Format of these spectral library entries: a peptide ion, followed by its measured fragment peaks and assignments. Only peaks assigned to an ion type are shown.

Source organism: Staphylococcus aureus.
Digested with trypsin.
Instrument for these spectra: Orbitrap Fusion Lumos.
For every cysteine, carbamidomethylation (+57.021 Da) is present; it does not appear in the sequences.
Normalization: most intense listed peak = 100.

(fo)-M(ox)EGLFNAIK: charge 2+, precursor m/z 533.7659
120.080   12% [Imm-F]
129.102   10% [y1-H2O]
130.086   16% [y1-NH3]
147.112   34% [y1]
148.042   12% [a1]
176.037   36% [b1]
241.081   23% [b2-CH4SO]
260.196   20% [y2]
277.084   12% [a2]
298.104   10% [b3-CH4SO]
299.170   11% [int(NAI)]
305.080   27% [b2]
331.234   13% [y3]
333.155   30% [int(FNA)]
344.091   16% [b3-H2O]
362.101   70% [b3]
445.276   31% [y4]
475.188   10% [b4]
592.345   90% [y5]
705.430   27% [y6]
718.283   12% [b6-H2O]
743.335   12% [b7-CH4SO]
762.450   100% [y7]
891.488   16% [y8]
Estimated confidence: good

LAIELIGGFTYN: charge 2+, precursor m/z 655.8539
120.080   49% [Imm-F]
133.060   64% [y1]
136.075   100% [Imm-Y]
157.133   12% [a2]
185.128   29% [b2]
199.179   12% [int(LI-CO)]
227.175   16% [int(LI)]
243.132   24% [int(IE)]
262.118   14% [int(GGF)]
279.098   20% [y2-NH3]
296.124   40% [y2]
298.213   16% [b3]
314.172   25% [int(AIE)]
356.218   29% [int(IEL)]
363.163   16% [int(GGFT)]
427.255   64% [b4]
540.338   44% [b5]
Estimated confidence: firm